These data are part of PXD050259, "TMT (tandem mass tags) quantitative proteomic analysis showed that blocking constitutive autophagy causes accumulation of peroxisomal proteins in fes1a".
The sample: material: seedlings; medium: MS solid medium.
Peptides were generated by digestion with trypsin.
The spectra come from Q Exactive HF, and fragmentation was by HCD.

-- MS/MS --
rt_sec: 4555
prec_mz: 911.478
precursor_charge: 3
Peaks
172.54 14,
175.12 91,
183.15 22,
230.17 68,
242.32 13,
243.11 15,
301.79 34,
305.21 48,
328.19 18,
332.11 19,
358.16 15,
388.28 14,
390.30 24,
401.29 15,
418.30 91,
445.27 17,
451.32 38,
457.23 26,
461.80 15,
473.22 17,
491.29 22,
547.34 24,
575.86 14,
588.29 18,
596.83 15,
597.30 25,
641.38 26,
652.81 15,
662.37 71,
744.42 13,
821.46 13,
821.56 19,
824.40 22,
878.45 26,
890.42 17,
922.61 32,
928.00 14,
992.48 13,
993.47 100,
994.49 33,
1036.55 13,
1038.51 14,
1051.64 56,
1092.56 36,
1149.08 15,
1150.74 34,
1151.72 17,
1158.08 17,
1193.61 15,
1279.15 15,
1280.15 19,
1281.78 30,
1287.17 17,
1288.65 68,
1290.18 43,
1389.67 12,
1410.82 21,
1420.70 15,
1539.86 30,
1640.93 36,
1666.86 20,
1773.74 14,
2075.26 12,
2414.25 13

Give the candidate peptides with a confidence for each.
[+304.2071]-IEDTDDVTEEMVETTLK[+304.2071]R
Probability: 0.99
Other contenders: none in contention

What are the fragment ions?
993.47 is b6, 418.30 is b1, 175.12 is y1, 662.37 is b3, 1051.64 is y6, 305.21 is whole tag, 1092.56 is b7, 1150.74 is y7, 922.61 is y5, 1539.86 is y10, 1281.78 is y8, 878.45 is b5, 641.38 is y8 2+, 547.34 is b2, 390.30 is a1, 1410.82 is y9, 332.11 is int. DTD, 821.56 is y4, 1158.08 is y17 2+, 1149.08 is y17-H2O 2+, 461.80 is y5 2+, 1193.61 is b8, 575.86 is y7 2+, 928.00 is y13 2+

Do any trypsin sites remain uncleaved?
1; cleavage was missed after K17.